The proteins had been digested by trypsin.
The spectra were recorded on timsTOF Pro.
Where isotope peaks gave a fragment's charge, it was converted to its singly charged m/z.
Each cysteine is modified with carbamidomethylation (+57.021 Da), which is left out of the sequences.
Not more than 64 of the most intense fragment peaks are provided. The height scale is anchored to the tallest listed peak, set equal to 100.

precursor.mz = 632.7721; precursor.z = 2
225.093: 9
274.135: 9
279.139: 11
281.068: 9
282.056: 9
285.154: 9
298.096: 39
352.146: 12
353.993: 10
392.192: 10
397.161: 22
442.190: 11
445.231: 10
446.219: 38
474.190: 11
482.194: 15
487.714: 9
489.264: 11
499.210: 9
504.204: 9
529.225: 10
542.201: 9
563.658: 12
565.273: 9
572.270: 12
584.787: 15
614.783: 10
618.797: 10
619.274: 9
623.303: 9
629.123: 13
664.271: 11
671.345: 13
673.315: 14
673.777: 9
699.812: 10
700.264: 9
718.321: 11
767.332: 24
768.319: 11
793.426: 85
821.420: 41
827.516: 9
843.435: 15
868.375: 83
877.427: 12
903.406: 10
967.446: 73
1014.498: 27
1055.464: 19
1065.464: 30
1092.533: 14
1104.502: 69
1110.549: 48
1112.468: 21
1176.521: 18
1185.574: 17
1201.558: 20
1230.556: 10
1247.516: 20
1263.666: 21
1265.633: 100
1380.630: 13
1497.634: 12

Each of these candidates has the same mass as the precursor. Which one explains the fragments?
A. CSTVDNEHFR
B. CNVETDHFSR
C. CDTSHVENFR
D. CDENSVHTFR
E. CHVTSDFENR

E fits best. Matches among the b and y ions: 1 for A, 1 for B, 3 for C, 1 for D and 8 for E.

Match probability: 0.99
Explained peaks: 868.375 (y7), 967.446 (y8), 1104.502 (y9), 298.096 (b2), 767.332 (y6), 397.161 (b3), 700.264 (b6), 565.273 (y4)